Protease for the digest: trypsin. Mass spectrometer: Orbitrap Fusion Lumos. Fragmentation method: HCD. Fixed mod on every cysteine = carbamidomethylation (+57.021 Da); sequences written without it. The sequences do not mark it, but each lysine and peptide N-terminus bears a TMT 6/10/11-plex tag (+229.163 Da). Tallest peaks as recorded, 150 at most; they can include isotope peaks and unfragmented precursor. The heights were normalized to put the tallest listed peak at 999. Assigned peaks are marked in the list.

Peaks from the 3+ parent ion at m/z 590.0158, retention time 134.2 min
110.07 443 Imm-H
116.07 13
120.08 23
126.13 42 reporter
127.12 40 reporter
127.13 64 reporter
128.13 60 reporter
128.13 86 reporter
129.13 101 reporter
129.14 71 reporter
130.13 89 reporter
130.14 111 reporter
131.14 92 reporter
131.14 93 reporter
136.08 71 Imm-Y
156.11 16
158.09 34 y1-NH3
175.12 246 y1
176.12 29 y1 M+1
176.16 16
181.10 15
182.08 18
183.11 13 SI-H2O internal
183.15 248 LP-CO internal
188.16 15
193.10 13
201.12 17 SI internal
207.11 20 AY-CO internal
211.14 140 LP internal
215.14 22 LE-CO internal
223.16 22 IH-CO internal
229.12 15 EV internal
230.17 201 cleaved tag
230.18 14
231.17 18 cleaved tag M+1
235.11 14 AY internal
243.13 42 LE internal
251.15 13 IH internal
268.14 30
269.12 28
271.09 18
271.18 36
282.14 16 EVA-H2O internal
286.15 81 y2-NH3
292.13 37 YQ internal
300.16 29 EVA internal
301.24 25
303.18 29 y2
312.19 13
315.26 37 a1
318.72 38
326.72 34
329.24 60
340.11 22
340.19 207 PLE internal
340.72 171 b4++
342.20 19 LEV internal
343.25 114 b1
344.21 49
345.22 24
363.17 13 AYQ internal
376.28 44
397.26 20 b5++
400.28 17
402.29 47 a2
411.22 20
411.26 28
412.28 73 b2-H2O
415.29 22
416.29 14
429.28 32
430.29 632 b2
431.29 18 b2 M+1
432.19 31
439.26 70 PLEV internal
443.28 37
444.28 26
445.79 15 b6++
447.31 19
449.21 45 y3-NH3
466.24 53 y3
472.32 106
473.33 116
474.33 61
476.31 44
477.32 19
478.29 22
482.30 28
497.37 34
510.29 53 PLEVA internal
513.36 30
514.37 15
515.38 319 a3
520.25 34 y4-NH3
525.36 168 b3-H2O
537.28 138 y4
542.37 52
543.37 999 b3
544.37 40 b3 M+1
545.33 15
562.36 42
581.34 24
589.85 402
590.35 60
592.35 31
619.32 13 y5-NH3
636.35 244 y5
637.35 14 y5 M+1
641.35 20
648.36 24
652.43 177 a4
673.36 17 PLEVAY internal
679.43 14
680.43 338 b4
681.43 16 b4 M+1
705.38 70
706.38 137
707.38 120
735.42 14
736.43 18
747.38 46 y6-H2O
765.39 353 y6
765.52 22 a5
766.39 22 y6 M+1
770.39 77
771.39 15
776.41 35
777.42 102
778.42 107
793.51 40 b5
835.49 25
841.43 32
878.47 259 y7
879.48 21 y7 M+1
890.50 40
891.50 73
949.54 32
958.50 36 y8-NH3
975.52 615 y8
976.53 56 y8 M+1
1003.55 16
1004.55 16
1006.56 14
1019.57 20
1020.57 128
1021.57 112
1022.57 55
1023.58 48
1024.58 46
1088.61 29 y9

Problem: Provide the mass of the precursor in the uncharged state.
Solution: 1767.026 Da. Working: subtract the proton mass 1.00728 from the m/z, then multiply by 3.

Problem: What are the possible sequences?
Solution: LSIHLPLEVAYQR
Estimated confidence: 99%
Lower-ranked matches: nothing close
Probable co-eluting peptide: NVFDALIR [z=2] - 443.28 -> b2 | 472.32 -> y4 | 590.35 -> b3 | 705.38 -> b4 | 776.41 -> b5